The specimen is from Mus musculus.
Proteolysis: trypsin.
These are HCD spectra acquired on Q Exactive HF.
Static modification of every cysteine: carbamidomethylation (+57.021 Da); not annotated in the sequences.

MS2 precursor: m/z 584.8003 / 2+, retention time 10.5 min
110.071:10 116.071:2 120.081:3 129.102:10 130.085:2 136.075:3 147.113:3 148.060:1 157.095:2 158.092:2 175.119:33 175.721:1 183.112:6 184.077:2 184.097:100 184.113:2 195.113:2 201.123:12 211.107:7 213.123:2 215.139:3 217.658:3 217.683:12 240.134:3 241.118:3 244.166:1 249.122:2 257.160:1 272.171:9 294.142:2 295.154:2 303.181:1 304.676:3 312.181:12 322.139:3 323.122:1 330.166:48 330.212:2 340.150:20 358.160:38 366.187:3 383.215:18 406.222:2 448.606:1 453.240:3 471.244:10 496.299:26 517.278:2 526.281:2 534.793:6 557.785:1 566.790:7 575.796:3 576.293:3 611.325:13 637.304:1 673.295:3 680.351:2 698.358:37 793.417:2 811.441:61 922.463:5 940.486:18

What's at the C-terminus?
R, arginine.

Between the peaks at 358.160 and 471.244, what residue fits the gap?
The observed gap, 113.084, agrees with the residue mass of leucine or isoleucine (L/I), 113.084.

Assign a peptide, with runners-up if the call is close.
K[Succinyl]ELSDIAHR
Chance of being right: 99%
Alternative assignments: none found

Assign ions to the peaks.
mz,ion
175.119,y1
312.181,y2
383.215,y3
496.299,y4
611.325,y5
698.358,y6
811.441,y7
406.222,y7 2+
940.486,y8
358.160,b2
471.244,b3
158.092,y1-NH3
295.154,y2-NH3
366.187,y3-NH3
680.351,y6-H2O
340.150,b2-H2O
201.123,a1
330.166,a2
575.796,precursor-H2O 2+
576.293,precursor-NH3 2+
110.071,immonium H